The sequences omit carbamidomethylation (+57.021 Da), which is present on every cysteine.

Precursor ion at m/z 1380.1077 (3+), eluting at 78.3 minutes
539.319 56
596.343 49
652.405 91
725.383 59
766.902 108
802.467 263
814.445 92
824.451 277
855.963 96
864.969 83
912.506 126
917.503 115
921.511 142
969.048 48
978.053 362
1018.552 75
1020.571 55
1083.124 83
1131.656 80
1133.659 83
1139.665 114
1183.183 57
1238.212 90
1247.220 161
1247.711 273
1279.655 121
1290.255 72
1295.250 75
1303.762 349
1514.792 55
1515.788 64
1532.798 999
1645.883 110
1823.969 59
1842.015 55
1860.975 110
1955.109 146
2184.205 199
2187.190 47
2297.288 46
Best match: KPQEIEVPVIGGHSGVTILPLLSQIPGVNFTDGELAALTK
P(correct): 90%
Modified residues: none | Monoisotopic mass: 4137.2725 Da | Mass error: +6.9 ppm | Backbone bonds with an ion: 20 of 39 | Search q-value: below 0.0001 | Residues whose order the peaks leave open: K1-I5, H13-V16, P20-L21, P26-V28, N29-F30, G33-K40
Interpreted peaks: 539.319 int PLLSQ, 596.343 b5, 652.405 int PLLSQI, 725.383 b6, 766.902 y15++, 802.467 y8, 814.445 b16++, 824.451 b7, 855.963 b17-H2O++, 864.969 b17++, 912.506 b18-H2O++, 917.503 y9, 921.511 b8, 969.048 b19-H2O++, 978.053 b19++, 1018.552 y10, 1020.571 b9, 1083.124 b21++, 1133.659 b10, 1139.665 b22++, 1183.183 b23++, 1238.212 b24-H2O++, 1247.220 b24++, 1247.711 b12, 1279.655 y12, 1295.250 b25-NH3++, 1303.762 b25++, 1514.792 y15-H2O, 1515.788 y15-NH3, 1532.798 y15, 1645.883 y16, 1842.015 b18, 1860.975 y18, 1955.109 b19, 2184.205 y21, 2297.288 y22

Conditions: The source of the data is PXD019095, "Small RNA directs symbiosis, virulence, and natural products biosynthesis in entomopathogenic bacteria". The specimen is from Photorhabdus laumondii. Proteolysis was carried out with trypsin. Run on Q Exactive.